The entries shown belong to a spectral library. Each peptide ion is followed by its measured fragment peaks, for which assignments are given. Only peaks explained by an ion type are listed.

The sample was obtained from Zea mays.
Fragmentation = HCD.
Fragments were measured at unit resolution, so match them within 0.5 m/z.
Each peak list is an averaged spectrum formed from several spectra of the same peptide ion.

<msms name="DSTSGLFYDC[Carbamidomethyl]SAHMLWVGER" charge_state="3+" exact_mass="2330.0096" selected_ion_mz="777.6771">
<mz_values>286.17 361.27 460.36 731.07 759.54 760.54 942.75 971.21 1027.60 1028.59 1098.64 1099.64 1185.65 1186.64 1345.69 1460.72 1461.72 1623.79</mz_values>
<intensity_values>53 62 50 66 84 29 37 77 100 44 47 25 40 22 32 43 26 20</intensity_values>
<label>"b3-H2O" "y3" "y4" "y12++" "y6" "y6 M+1" "y15++" "y16++" "y8" "y8 M+1" "y9" "y9 M+1" "y10" "y10 M+1" "y11" "y12" "y12 M+1" "y13"</label>
</msms>
Match probability: 0.99

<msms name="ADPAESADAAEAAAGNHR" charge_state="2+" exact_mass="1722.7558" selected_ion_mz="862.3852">
<mz_values>169.12 175.15 284.20 312.27 355.27 456.38 483.32 484.26 553.38 554.41 555.34 571.39 572.38 625.38 626.33 642.35 685.63 696.49 697.53 769.67 825.49 826.49 828.46 896.57 897.54 967.56 968.53 1082.55 1083.57 1153.56 1154.59 1240.60 1369.70</mz_values>
<intensity_values>56 34 26 23 22 22 40 48 24 51 19 37 18 46 17 29 23 64 32 100 71 31 16 69 49 81 32 75 51 44 34 84 26</intensity_values>
<label>"b2-H2O" "y1" "b3" "y2" "b4" "a5" "y4" "b5" "b6-H2O" "y5" "y5 M+1" "b6" "b6 M+1" "y6" "y6 M+1" "b7" "y14++" "y7" "y7 M+1" "y16++" "y8" "y8 M+1" "b9" "y9" "y9 M+1" "y10" "y10 M+1" "y11" "y11 M+1" "y12" "y12 M+1" "y13" "y14"</label>
</msms>
Match probability: 0.99